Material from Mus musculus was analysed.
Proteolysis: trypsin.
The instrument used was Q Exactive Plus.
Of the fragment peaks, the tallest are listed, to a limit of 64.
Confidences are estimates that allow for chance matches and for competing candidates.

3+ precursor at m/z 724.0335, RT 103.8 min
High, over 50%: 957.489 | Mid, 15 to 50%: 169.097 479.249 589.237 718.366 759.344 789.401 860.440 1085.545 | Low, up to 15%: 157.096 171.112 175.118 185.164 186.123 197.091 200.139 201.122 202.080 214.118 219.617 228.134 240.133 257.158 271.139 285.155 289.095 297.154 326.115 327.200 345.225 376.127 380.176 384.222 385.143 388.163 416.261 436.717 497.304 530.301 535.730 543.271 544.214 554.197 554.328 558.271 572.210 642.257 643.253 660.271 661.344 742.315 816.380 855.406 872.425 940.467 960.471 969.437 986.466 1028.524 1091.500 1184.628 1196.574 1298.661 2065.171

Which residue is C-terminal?
R = arginine.

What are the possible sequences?
SNC[+71.0371]NVAVINVGAPAAGMNAAVR
Assignment confidence: 90%
Other possibilities: -

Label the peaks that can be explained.
175.118 = y(1) +R | 345.225 = y(3) +AV | 416.261 = y(4) +A | 530.301 = y(5) +N | 661.344 = y(6) +M | 718.366 = y(7) +G | 789.401 = y(8) +A | 860.440 = y(9) +A | 957.489 = y(10) +P | 479.249 = y(10) 2+ | 1028.524 = y(11) +A | 543.271 = y(12) 2+ +G | 1184.628 = y(13) +V | 1298.661 = y(14) +N | 202.080 = b(2) +SN | 376.127 = b(3) +C[+71.0371] | 589.237 = b(5) +NV | 660.271 = b(6) +A | 759.344 = b(7) +V | 872.425 = b(8) +I | 986.466 = b(9) +N | 1085.545 = b(10) +V | 257.158 = y(2)-NH3 | 940.467 = y(10)-NH3 | 572.210 = b(5)-NH3 | 642.257 = b(6)-H2O | 643.253 = b(6)-NH3 | 742.315 = b(7)-NH3 | 855.406 = b(8)-NH3 | 969.437 = b(9)-NH3 | 1196.574 = b(12)-NH3 | 157.096 = int VG | 169.097 = int AP | 171.112 = int VA | 186.123 = int NV-CO | 200.139 = int IN-CO | 214.118 = int NV | 228.134 = int IN | 240.133 = int APA | 271.139 = int NVG | 285.155 = int NVA | 289.095 = int NC[+71.0371] | 297.154 = int GAPA | 327.200 = int VIN | 384.222 = int NVAV | 388.163 = int C[+71.0371]NV